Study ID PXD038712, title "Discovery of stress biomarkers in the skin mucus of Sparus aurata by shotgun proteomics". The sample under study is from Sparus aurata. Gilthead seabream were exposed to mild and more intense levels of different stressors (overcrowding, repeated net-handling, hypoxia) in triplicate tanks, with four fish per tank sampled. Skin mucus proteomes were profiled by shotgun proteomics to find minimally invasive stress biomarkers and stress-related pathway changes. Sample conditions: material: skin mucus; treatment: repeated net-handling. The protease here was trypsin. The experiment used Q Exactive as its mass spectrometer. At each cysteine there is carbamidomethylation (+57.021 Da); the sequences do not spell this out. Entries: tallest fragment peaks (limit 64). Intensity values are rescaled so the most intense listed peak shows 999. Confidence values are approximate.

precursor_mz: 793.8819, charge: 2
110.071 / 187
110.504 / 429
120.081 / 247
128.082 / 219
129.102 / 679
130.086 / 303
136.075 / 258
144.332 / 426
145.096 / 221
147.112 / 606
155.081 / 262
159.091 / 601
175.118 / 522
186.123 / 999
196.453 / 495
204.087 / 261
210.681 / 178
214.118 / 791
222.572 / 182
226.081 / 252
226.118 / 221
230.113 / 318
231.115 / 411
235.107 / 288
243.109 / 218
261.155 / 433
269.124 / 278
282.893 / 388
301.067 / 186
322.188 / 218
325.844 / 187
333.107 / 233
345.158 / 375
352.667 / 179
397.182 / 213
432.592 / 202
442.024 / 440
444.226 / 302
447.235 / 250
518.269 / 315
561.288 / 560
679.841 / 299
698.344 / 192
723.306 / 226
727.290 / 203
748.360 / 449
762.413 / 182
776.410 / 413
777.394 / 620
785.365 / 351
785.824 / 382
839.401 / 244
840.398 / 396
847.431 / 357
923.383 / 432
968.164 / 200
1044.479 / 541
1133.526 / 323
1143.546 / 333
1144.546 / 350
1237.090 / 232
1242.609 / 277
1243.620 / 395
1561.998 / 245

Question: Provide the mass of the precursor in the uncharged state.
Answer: 1585.749 Da, calculated as (m/z − 1.00728) × 2.

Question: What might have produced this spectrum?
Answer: NVMVVSCVHPTSEK
Est. probability: 90%

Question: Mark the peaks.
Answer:
mz,ion
110.071,imm. H
129.102,y1-H2O
130.086,y1-NH3
147.112,y1
186.123,a2
214.118,b2
345.158,b3
444.226,b4
561.288,y5
698.344,y6
785.365,parent-NH3++
1044.479,y9
1143.546,y10
1144.546,y10 iso1
1242.609,y11
1243.620,y11 iso1

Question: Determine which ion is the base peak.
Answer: m/z 186.123 is a2: the first 2 residues (NV), charge 1+, minus CO.